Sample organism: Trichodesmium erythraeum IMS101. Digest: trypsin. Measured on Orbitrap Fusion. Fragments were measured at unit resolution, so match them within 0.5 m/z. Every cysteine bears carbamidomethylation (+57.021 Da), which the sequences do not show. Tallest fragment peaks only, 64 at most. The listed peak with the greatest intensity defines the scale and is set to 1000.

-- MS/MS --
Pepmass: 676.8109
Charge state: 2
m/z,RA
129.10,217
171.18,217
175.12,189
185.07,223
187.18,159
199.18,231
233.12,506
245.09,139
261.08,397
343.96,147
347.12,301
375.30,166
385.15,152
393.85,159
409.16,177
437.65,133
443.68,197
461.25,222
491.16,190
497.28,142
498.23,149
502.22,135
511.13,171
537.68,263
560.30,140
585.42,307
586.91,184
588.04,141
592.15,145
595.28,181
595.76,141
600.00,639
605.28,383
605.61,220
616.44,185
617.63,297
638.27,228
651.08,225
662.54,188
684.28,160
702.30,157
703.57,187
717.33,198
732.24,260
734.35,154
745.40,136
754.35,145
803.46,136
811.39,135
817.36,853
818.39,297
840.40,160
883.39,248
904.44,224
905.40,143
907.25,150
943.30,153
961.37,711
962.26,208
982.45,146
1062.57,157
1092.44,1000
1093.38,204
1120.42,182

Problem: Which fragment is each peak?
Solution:
175.12 → y1 +R
375.30 → y3 +AE
605.28 → y5 +TE
817.36 → y7 +PD
409.16 → y7^2+
904.44 → y8 +S
961.37 → y9 +G
1092.44 → y10 +M
261.08 → b2 +FL
702.30 → y6-H2O
233.12 → a2
818.39 → y7 iso1
905.40 → y8 iso1
962.26 → y9 iso1
1093.38 → y10 iso1

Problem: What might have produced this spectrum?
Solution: FLMGSPDTEAER
ID confidence: very strong, 99%